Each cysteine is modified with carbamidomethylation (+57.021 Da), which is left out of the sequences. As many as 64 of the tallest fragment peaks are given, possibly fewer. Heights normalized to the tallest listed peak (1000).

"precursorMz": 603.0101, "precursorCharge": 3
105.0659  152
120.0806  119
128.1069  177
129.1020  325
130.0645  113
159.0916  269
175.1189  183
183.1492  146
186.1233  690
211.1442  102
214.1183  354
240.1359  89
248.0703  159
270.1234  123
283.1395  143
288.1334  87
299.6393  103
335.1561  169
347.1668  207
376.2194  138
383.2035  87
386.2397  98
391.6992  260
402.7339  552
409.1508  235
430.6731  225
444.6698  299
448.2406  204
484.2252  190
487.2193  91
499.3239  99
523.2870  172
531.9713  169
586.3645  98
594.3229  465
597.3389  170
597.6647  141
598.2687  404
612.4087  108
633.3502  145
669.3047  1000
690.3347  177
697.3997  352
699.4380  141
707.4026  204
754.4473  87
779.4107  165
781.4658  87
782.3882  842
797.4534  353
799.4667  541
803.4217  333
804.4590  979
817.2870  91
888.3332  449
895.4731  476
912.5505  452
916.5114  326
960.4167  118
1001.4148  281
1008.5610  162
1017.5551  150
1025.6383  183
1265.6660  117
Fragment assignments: 175.1189 y_1 +R, 347.1668 y_3 +GD, 484.2252 y_4 +H, 598.2687 y_5 +N, 299.6393 y_5^2, 669.3047 y_6 +A, 335.1561 y_6^2, 782.3882 y_7 +I, 391.6992 y_7^2, 895.4731 y_8 +I, 448.2406 y_8^2, 1008.5610 y_9 +I, 633.3502 y_12^2 +GTV, 697.3997 y_13^2 +K, 797.4534 y_15^2 +SL, 531.9713 y_15^3, 214.1183 b_2 +NV, 799.4667 b_8, 912.5505 b_9 +I, 1025.6383 b_10 +I, 283.1395 b_3-H2O, 186.1233 a_2, 597.3389 precursor-NH3^3, 386.2397 internal SLKG
Proposed sequence: NVSLKGTVIIIANHGDR, 99%
Modified residues: none; Mass error: -1.5 ppm; Share of listed intensity explained: 49%; Bond coverage: 11 of 16

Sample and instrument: Species of origin: Homo sapiens. Proteins were proteolysed with trypsin. The data were collected using HCD fragmentation.